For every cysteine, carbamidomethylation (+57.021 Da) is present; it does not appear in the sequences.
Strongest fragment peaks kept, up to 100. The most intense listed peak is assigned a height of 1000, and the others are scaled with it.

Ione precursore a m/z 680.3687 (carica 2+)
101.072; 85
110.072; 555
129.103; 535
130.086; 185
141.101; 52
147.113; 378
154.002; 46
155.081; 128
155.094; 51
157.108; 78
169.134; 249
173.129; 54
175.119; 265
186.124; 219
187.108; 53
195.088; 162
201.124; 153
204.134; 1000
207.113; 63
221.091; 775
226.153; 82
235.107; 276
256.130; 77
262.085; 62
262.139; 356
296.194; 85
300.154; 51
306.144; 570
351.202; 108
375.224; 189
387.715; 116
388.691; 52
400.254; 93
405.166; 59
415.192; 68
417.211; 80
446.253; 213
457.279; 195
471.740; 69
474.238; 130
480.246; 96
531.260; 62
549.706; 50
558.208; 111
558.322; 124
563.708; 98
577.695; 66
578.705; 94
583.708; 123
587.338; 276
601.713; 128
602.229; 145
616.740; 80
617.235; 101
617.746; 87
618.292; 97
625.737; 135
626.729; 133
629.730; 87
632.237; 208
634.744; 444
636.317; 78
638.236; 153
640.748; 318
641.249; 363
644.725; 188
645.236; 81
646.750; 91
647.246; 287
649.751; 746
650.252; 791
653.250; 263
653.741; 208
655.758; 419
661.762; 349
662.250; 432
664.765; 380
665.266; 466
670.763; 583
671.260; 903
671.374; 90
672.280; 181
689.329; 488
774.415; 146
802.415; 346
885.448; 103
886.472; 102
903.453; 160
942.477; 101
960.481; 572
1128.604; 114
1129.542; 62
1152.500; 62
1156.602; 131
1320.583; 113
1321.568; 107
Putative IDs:
  GEMK(me2)GSAITGPVGK, highly likely, 85%
  something else, less likely, 15%
Formula: C58H102N16O19S; Share of listed intensity explained: 27%; Backbone bonds with an ion: 10 of 13; Protein's organism: Saccharomyces cerevisiae; Measured neutral mass: 1358.723 Da; Residues whose order the peaks leave open: G1-E2, M3-K4, P11-V12
Peak assignments:
- y1, 147.11
- y2, 204.13
- y4, 400.25
- y5, 457.28
- y6, 558.32
- y12²⁺, 587.34
- b4, 474.24
- b5, 531.26
- b6, 618.29
- b7, 689.33
- b8, 802.42
- b9, 903.45
- b10, 960.48
- b12, 1156.60
- y1-H2O, 129.10
- y1-NH3, 130.09
- y2-H2O, 186.12
- y2-NH3, 187.11
- b9-H2O, 885.45
- b10-H2O, 942.48
- b10-H2O²⁺, 471.74
- a8, 774.42
- a12, 1128.60
- int. TGP, 256.13

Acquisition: Organism(s): Saccharomyces cerevisiae. Experimental condition: strain: BY4741; material: anti-HA immunoprecipitate of cell lysate; genotype: wild type; treatment: anti-HA immunoprecipitation; medium: YPD; extract: in-gel tryptic digest. Proteins were subjected to digestion with trypsin. Setup: Q Exactive HF, HCD.